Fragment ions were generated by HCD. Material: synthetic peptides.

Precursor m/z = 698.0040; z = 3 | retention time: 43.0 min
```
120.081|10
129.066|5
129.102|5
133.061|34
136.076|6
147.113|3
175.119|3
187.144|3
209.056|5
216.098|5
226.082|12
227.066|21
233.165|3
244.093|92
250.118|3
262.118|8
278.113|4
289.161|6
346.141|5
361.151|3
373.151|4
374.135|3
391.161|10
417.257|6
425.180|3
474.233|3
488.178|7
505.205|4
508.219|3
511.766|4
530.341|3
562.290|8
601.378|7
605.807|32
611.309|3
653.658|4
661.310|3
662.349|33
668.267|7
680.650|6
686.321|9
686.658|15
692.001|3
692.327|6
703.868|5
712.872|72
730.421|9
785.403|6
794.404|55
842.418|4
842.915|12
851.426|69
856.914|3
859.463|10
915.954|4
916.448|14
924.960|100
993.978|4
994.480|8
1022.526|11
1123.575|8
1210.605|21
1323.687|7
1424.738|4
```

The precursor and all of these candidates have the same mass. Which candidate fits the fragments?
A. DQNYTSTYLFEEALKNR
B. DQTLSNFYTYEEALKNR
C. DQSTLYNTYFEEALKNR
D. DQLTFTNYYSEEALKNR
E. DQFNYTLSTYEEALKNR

Choice E, DQFNYTLSTYEEALKNR.

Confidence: 99%
What each peak is: 120.08 [F immonium], 136.08 [Y immonium], 175.12 [y1], 216.10 [a2], 226.08 [b2-H2O], 227.07 [b2-NH3], 244.09 [b2], 250.12 [int. NY-CO], 262.12 [int. FN], 278.11 [int. NY], 289.16 [y2], 373.15 [b3-H2O], 374.14 [b3-NH3], 391.16 [b3], 417.26 [y3], 425.18 [int. FNY], 488.18 [b4-NH3], 505.21 [b4], 511.77 [y8(2+)], 530.34 [y4], 562.29 [y9(2+)], 601.38 [y5], 605.81 [y10(2+)], 662.35 [y11(2+)], 668.27 [b5], 692.00 [p-H2O(3+)], 692.33 [p-NH3(3+)], 703.87 [y12-H2O(2+)], 712.87 [y12(2+)], 730.42 [y6], 785.40 [y13-H2O(2+)], 794.40 [y13(2+)], 842.42 [y14-H2O(2+)], 842.92 [y14-NH3(2+)], 851.43 [y14(2+)], 859.46 [y7], 915.95 [y15-H2O(2+)], 916.45 [y15-NH3(2+)], 924.96 [y15(2+)], 1022.53 [y8], 1123.58 [y9], 1210.61 [y10], 1323.69 [y11], 1424.74 [y12]